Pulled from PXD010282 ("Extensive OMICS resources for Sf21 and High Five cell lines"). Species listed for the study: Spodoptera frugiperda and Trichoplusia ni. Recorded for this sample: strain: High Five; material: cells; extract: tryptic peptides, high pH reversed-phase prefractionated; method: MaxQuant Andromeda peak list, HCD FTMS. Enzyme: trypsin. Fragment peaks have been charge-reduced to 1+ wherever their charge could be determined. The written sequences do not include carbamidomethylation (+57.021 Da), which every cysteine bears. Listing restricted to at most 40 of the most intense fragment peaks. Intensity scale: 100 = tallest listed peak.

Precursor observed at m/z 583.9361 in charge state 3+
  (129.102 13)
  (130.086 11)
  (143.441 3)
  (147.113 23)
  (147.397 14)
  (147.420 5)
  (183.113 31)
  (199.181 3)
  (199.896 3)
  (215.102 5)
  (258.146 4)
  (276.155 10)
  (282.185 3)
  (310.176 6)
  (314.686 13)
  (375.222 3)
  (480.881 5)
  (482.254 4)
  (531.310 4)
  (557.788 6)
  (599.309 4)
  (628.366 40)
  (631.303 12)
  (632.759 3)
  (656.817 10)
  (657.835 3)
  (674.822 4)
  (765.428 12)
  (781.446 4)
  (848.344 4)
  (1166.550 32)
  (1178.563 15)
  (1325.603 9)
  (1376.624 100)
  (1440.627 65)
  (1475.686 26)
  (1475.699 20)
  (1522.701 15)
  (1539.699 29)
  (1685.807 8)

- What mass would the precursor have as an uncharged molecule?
  Evaluating 3 × (m/z − 1.00728) gives 1748.786 Da.

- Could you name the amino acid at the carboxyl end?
  Lysine (K).

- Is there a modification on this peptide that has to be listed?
  Yes. Reportable: cyclisation to pyroglutamate on the N-terminus, oxidation on M5 and oxidation on M6.

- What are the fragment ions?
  {"147.113": "y1+", "276.155": "y2+", "375.222": "y3+", "531.310": "y5+", "628.366": "y6+", "314.686": "y6++", "765.428": "y7+", "1178.563": "y10+", "1325.603": "y11+", "1440.627": "y12+", "480.881": "y12+++", "1539.699": "y13+", "310.176": "b3+", "129.102": "y1-H2O+", "130.086": "y1-NH3+", "258.146": "y2-H2O+", "1376.624": "y12-CH4SO+", "1475.699": "y13-CH4SO+", "183.113": "a2+", "282.185": "a3+", "215.102": "VD internal"}

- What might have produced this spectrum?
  {"[Gln->pyro-Glu]-QVVDM[Oxidation]M[Oxidation]EHHPGVVEK": "99%"}